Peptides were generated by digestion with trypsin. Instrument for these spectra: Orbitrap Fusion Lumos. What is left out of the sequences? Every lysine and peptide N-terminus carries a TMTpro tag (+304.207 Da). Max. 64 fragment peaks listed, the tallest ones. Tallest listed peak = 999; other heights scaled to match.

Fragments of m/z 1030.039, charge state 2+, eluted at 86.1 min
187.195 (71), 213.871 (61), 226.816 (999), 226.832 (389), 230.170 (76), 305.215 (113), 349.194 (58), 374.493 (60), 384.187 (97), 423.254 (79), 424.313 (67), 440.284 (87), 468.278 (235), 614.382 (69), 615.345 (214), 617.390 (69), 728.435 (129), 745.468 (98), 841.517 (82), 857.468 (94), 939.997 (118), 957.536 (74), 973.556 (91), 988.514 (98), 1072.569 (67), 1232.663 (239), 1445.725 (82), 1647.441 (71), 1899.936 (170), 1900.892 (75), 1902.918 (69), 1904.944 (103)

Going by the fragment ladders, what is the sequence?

Given a precursor m/z of 1030.039 and a charge of 2+, the neutral mass equals 2058.063 Da.

y fragments, read from the C-terminus, starting with one water and one proton (19.018):
y2 614.382: +595.364 = possibly K(+304.21) + Y (order not shown)
y4 857.468: +243.086 = possibly D + Q, or E + N, or G + W (order not shown)
y5 988.514: +131.046 = M
How far from the last y ion to MH+? 1070.56 = a gap that this step does not resolve

b fragments, read from the N-terminus, starting with one proton (1.007):
b1 468.278: +467.271 = Y with the terminal +304.21
b2 615.345: +147.067 = F
b3 728.435: +113.090 = L/I
b4 841.517: +113.082 = L/I

Given the precursor mass, the b ion at 841.517 and the y ion at 988.514 break bonds that are 230.05 apart: tentatively D + D

That gives YFLL[230.05]M[243.086][595.364]; these steps do not settle the rest. L is written for L/I.

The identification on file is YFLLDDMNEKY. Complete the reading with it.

230.05: DD, 230.054 by calculation
243.086: NE, 243.086 by calculation
595.364: K(tmtpro)Y, 595.365 by calculation
Whole peptide: calculated 2058.063 Da, measured 2058.063.

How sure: 99%
Labelled peaks: 468.278 [b1], 615.345 [b2], 728.435 [b3], 305.215 [tag ion], 988.514 [y5], 857.468 [y4], 440.284 [a1], 841.517 [b4], 614.382 [y2]